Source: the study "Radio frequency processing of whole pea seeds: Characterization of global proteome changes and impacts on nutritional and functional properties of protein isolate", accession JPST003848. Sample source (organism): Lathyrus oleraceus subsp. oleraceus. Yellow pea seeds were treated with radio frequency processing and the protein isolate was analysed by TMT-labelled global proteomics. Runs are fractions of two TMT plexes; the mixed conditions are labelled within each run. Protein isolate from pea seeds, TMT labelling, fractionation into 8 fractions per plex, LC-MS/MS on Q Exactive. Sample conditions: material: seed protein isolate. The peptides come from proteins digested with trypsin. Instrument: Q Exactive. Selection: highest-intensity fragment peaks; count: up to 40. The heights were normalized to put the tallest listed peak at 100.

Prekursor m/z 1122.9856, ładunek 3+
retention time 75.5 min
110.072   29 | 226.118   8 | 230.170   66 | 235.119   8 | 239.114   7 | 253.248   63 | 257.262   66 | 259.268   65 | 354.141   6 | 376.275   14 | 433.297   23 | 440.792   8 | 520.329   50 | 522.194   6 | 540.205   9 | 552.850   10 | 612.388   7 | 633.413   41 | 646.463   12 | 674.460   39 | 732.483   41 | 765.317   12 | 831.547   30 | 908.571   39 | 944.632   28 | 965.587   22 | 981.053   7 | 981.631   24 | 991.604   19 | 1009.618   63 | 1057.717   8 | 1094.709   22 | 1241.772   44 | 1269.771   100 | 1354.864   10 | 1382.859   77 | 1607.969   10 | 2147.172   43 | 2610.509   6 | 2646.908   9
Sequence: [+229.1629]-SK[+229.1629]PHTIFLPQHTDADYILVVLSGK[+229.1629] (0.99)
Modified residues: a TMT 6/10/11-plex tag on the N-terminus, a TMT 6/10/11-plex tag on K2 and a TMT 6/10/11-plex tag on K24
Precursor mass error: +0.9 ppm
Share of listed intensity explained: 74%
Cleavages seen: 16 of 23
Measured neutral mass: 3365.935 Da
Order taken from the database: S1-K2, P3-H4, I6-F7, P9-Q10, H11-D13, A14-D15
Fragment assignments:
110.072   29 [imm H] | 226.118   8 [internal-PQ] | 230.170   66 [whole tag] | 235.119   8 [internal-PH] | 239.114   7 [internal-HT] | 253.248   63 [n/a] | 257.262   66 [n/a] | 259.268   65 [n/a] | 354.141   6 [internal-HTD] | 376.275   14 [y1+] | 433.297   23 [y2+] | 440.792   8 [n/a] | 520.329   50 [y3+] | 522.194   6 [n/a] | 540.205   9 [n/a] | 552.850   10 [b6-H2O++] | 612.388   7 [n/a] | 633.413   41 [y4+] | 646.463   12 [a2+] | 674.460   39 [b2+] | 732.483   41 [y5+] | 765.317   12 [n/a] | 831.547   30 [y6+] | 908.571   39 [b4+] | 944.632   28 [y7+] | 965.587   22 [n/a] | 981.053   7 [b13++] | 981.631   24 [a5+] | 991.604   19 [b5-H2O+] | 1009.618   63 [b5+] | 1057.717   8 [y8+] | 1094.709   22 [n/a] | 1241.772   44 [a7+] | 1269.771   100 [b7+] | 1354.864   10 [a8+] | 1382.859   77 [b8+] | 1607.969   10 [b10+] | 2147.172   43 [b15+] | 2610.509   6 [n/a] | 2646.908   9 [n/a]